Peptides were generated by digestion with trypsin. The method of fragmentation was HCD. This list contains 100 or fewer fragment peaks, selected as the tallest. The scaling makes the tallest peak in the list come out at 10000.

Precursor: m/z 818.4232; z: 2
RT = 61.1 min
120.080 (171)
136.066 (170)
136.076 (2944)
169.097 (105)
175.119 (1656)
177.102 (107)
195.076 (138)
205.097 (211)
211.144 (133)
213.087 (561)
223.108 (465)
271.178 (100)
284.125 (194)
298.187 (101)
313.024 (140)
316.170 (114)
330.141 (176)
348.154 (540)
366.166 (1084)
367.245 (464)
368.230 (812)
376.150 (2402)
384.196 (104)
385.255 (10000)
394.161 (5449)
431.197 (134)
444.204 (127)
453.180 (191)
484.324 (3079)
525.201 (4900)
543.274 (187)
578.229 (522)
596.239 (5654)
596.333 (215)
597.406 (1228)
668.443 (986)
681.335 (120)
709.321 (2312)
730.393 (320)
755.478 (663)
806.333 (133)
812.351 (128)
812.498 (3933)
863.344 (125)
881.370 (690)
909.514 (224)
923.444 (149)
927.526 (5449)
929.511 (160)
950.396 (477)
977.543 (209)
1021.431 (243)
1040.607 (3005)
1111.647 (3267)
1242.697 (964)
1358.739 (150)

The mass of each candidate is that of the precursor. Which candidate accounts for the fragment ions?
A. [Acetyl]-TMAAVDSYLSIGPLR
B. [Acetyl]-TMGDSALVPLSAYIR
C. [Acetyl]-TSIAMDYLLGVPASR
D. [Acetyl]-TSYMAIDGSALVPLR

Candidate D. Series b and y, matched ions: 4 for A, 1 for B, 2 for C and 16 for D.

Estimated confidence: 99%
Marked peaks:
* 136.076 = Y immonium
* 175.119 = y(1)
* 211.144 = internal-PL
* 213.087 = b(2)-H2O
* 271.178 = y(2)-NH3
* 316.170 = internal-MAI
* 366.166 = a(3)
* 367.245 = y(3)-H2O
* 368.230 = y(3)-NH3
* 376.150 = b(3)-H2O
* 385.255 = y(3)
* 394.161 = b(3)
* 431.197 = internal-MAID
* 453.180 = internal-SYMA
* 484.324 = y(4)
* 525.201 = b(4)
* 578.229 = b(5)-H2O
* 596.239 = b(5)
* 597.406 = y(5)
* 668.443 = y(6)
* 709.321 = b(6)
* 755.478 = y(7)
* 806.333 = b(7)-H2O
* 812.498 = y(8)
* 881.370 = b(8)
* 909.514 = y(9)-H2O
* 927.526 = y(9)
* 950.396 = b(9)-H2O
* 1021.431 = b(10)-H2O
* 1040.607 = y(10)
* 1111.647 = y(11)
* 1242.697 = y(12)